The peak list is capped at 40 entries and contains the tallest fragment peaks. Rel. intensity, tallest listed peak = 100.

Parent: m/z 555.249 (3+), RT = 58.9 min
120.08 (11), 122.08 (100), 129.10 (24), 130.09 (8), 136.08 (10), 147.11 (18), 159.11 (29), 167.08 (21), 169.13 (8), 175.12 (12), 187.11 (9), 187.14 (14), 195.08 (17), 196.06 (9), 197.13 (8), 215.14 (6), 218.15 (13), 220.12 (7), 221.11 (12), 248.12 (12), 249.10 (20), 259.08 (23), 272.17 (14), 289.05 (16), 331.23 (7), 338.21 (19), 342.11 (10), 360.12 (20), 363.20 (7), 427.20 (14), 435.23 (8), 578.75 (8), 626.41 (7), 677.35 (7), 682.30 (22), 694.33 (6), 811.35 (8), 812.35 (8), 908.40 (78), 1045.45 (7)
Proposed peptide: EM[Oxidation]TIQHPESC[Carbamidomethyl]YRP - almost certain
Monoisotopic mass: 1662.7130 Da
Explained intensity: 34%
Bond coverage: 7 of 12
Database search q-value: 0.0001
Observed mass: 1662.725 Da
Interpreted peaks: 136.08 [immonium Y] | 259.08 [b_2-H2O] | 272.17 [y_2] | 360.12 [b_3-H2O] | 427.20 [b_7^2] | 435.23 [y_3] | 578.75 [y_9-NH3^2] | 682.30 [y_5] | 694.33 [y_11^2] | 811.35 [y_6] | 812.35 [y_6 13C] | 908.40 [y_7] | 1045.45 [y_8]

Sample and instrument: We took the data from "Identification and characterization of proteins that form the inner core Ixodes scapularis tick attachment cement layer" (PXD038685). The study covers Ixodes scapularis and Oryctolagus cuniculus. Sample details: extract: urea protein extract, trypsin digest. Proteolysis: trypsin. Spectra from Q Exactive HF.